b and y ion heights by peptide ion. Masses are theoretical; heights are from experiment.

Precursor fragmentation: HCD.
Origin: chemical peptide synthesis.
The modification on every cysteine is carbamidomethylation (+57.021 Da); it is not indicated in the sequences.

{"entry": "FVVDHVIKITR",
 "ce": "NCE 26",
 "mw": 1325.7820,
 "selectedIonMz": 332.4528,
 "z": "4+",
 "masses": [175.119, 195.129, 247.144, 259.176, 276.167, 289.524, 299.653, 315.719, 327.866, 360.889, 365.253, 389.251, 393.912, 433.782, 491.296, 517.346, 540.830, 598.298, 630.430, 697.367, 729.498],
 "heights": [80, 20, 60, 50, 240, 80, 10, 30, 80, 480, 50, 340, 150, 410, 999, 230, 629, 20, 330, 20, 230],
 "ann": ["y1+", "y3++", "b2+", "y4++", "y2+", "y7+++", "b5++", "y5++", "y8+++", "y9+++", "y6++", "y3+", "y10+++", "y7++", "y8++", "y4+", "y9++", "b5+", "y5+", "b6+", "y6+"]}

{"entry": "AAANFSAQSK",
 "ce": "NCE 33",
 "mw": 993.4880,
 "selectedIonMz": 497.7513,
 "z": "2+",
 "masses": [143.081, 147.113, 214.119, 234.145, 328.162, 334.174, 362.203, 391.196, 433.241, 475.230, 520.273, 667.341, 781.384, 852.421, 923.458],
 "heights": [999, 80, 180, 290, 70, 30, 210, 20, 470, 50, 929, 699, 490, 470, 50],
 "ann": ["b2+", "y1+", "b3+", "y2+", "b4+", "y6++", "y3+", "y7++", "y4+", "b5+", "y5+", "y6+", "y7+", "y8+", "y9+"]}

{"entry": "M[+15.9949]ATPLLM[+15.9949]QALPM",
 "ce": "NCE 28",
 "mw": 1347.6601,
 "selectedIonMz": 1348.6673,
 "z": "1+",
 "masses": [219.080, 247.111, 320.127, 530.264, 643.348, 790.384, 918.442, 989.479, 1029.547, 1102.563],
 "heights": [220, 77, 285, 362, 582, 329, 285, 999, 198, 955],
 "ann": ["b2+", "y2+", "b3+", "b5+", "b6+", "b7+", "b8+", "b9+", "y9+", "b10+"]}

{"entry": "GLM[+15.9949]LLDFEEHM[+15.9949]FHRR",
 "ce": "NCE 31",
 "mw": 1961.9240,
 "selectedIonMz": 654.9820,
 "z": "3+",
 "masses": [171.113, 175.119, 318.148, 331.220, 381.695, 431.232, 450.224, 468.279, 514.746, 544.316, 579.267, 652.801, 710.315, 762.383, 766.857, 823.399, 896.917, 899.442],
 "heights": [360, 250, 729, 10, 10, 130, 120, 20, 80, 30, 70, 529, 839, 20, 999, 879, 330, 20],
 "ann": ["b2+", "y1+", "b3+", "y2+", "y5++", "b4+", "y6++", "y3+", "y7++", "b5+", "y8++", "y9++", "y10++", "y5+", "y11++", "y12++", "y13++", "y6+"]}

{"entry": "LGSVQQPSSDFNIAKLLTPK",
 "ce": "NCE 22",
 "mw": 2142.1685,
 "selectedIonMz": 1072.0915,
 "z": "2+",
 "masses": [244.166, 345.213, 357.213, 458.297, 485.272, 571.381, 613.330, 829.959, 843.446, 893.989, 943.523, 950.512, 987.039, 999.474, 1144.709, 1530.853, 1658.911, 1685.886, 1798.970, 1900.017],
 "heights": [270, 170, 50, 60, 100, 80, 559, 60, 50, 250, 90, 280, 150, 130, 160, 999, 100, 50, 100, 170],
 "ann": ["y2+", "y3+", "b4+", "y4+", "b5+", "y5+", "b6+", "y15++", "b16++", "y16++", "y17++", "b18++", "y18++", "b10+", "y10+", "y14+", "y15+", "b16+", "b17+", "b18+"]}

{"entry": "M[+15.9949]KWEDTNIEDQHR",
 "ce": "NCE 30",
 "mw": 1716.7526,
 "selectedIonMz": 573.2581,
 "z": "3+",
 "masses": [175.119, 220.622, 276.138, 278.135, 312.178, 342.657, 399.199, 404.171, 440.236, 456.220, 461.192, 462.217, 506.744, 555.263, 591.260, 628.779, 684.306, 706.286, 721.818, 785.866, 797.390, 807.334, 911.433, 921.377, 1012.481, 1034.461, 1127.508],
 "heights": [180, 30, 110, 30, 80, 50, 140, 50, 240, 60, 90, 70, 30, 539, 60, 70, 999, 110, 190, 40, 250, 110, 100, 350, 30, 30, 40],
 "ann": ["y1+", "y3++", "b2+", "y4++", "y2+", "y5++", "y6++", "b6++", "y3+", "y7++", "b7++", "b3+", "y8++", "y4+", "b4+", "y10++", "y5+", "b5+", "y11++", "y12++", "y6+", "b6+", "y7+", "b7+", "y8+", "b8+", "y9+"]}

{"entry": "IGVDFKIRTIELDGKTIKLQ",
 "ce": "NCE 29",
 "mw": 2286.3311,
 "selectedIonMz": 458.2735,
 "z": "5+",
 "masses": [147.076, 171.113, 260.160, 270.181, 301.697, 365.745, 385.208, 388.255, 394.255, 451.769, 501.340, 505.635, 508.311, 515.806, 543.330, 572.832, 586.028, 596.340, 602.387, 629.374, 635.051, 636.869, 660.372, 673.393, 676.733, 679.898, 693.411, 730.482, 757.949, 814.491, 878.538, 902.531, 1272.731],
 "heights": [400, 123, 154, 77, 77, 61, 169, 277, 630, 215, 230, 46, 154, 31, 369, 46, 277, 31, 507, 77, 307, 108, 31, 999, 108, 31, 15, 31, 15, 31, 31, 77, 15],
 "ann": ["y1+", "b2+", "y2+", "b3+", "y5++", "y6++", "b4+", "y3+", "y7++", "y8++", "y4+", "y13+++", "y9++", "b9++", "y14+++", "y10++", "y15+++", "b16+++", "y5+", "y11++", "y16+++", "b11++", "b6+", "y17+++", "b18+++", "y12++", "b12++", "y6+", "y13++", "y14++", "y15++", "y8+", "b11+"]}

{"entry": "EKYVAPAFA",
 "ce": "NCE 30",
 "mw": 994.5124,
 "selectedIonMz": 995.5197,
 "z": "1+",
 "masses": [237.123, 258.145, 308.160, 405.213, 421.208, 476.250, 520.277, 591.314, 738.382, 759.404, 906.472],
 "heights": [300, 290, 70, 999, 300, 500, 250, 450, 40, 60, 120],
 "ann": ["y2+", "b2+", "y3+", "y4+", "b3+", "y5+", "b4+", "b5+", "y7+", "b7+", "b8+"]}